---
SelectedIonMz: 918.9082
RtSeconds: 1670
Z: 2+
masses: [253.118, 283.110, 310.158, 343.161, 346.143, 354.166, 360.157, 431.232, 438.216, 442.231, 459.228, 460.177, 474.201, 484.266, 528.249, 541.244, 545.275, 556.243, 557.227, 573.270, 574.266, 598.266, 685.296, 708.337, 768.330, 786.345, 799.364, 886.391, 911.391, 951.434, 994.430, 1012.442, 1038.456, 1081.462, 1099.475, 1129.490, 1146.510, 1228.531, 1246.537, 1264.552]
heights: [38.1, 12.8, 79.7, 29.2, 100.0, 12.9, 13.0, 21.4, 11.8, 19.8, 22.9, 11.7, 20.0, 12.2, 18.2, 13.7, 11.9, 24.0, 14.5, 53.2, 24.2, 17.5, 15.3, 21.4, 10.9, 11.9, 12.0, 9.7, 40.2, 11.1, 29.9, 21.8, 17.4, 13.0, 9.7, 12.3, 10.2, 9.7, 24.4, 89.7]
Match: VMDLNPESGGEK(+226.08)TSF [high]
PTMs: biotinylation on K12 | Monoisotopic mass: 1835.8070 Da | Share of listed intensity explained: 59% | Cleavages seen: 8 of 14 | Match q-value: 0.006 | Source protein: FHA domain-containing protein (HNV28_25060, A0A7Y4ILN4) | Location: 103-117 | Protein's organism: Myxococcus xanthus | Cleavage: one end was not made by the enzyme | Stretches of unproven order: V1-D3, P6-E7, G9-E11, S14-F15
Marked peaks:
253.118	y2
343.161	internal DLN
346.143	b3
354.166	y3
360.157	internal MDL
431.232	a4
459.228	b4
474.201	internal MDLN
541.244	internal GEK(+226.08)
545.275	a5
556.243	b5-NH3
573.270	b5
598.266	internal GGEK(+226.08)
708.337	y4
799.364	b7
886.391	b8
1038.456	y8
1129.490	b11
1246.537	y10-H2O
1264.552	y10

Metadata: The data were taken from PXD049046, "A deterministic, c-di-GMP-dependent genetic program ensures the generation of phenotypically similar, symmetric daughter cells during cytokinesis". The sample was obtained from Myxococcus xanthus. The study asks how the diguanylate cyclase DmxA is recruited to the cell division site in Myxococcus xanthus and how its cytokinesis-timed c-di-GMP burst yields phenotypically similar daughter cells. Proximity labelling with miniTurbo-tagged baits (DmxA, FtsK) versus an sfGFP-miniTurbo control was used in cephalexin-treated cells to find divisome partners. Sample conditions: material: cells; treatment: biotin 100 µM and cephalexin 35 µg/ml; time: 4 h; medium: 1% CTT liquid medium; extract: streptavidin enrichment of biotinylated proteins, on-bead tryptic digest. Proteolysis: trypsin. Instrument: Orbitrap Exploris 480 (fragmentation by HCD).